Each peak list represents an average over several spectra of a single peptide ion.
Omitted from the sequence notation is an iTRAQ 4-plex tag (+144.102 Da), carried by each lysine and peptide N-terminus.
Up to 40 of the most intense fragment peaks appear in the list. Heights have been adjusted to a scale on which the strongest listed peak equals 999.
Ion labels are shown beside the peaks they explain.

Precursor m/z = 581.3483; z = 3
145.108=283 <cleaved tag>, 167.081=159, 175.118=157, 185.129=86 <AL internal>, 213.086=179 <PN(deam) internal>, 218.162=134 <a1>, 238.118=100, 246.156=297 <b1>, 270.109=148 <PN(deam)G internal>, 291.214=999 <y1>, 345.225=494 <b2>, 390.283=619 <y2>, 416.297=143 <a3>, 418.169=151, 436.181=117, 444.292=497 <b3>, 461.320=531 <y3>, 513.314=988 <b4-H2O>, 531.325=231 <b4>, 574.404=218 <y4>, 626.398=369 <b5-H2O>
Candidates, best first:
1) TVVSIPN(deam)GPSALAVK [99%]
Modifications: deamidation on N7
Elemental formula: C73[13C]6H136N18[15N]2O23
Order not fixed by the main ion series: I5-A11

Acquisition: Sample source (organism): Arabidopsis thaliana. Fragmentation: HCD.